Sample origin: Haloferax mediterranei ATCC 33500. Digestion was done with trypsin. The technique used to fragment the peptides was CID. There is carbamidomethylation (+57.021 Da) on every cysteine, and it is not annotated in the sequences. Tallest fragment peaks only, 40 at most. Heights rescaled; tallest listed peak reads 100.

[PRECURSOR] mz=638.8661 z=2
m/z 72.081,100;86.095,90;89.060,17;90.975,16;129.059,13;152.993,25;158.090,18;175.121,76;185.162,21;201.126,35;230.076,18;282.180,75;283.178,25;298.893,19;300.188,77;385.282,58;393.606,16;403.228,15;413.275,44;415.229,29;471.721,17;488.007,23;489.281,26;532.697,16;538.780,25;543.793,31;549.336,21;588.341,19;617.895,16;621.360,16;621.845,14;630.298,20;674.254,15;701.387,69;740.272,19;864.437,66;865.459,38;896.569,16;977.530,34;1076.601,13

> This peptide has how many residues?
Length: 11 residues.

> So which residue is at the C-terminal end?
R = arginine.

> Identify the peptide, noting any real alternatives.
1. ISVLYNVEAIR (confident)

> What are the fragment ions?
m/z 175.12: y(1)
m/z 701.39: y(6)
m/z 864.44: y(7)
m/z 977.53: y(8)
m/z 489.28: y(8)(2+)
m/z 1076.60: y(9)
m/z 201.13: b(2)
m/z 300.19: b(3)
m/z 413.28: b(4)
m/z 158.09: y(1)-17
m/z 282.18: b(3)-18
m/z 385.28: a(4)
m/z 72.08: imm. V
m/z 86.10: imm. L/I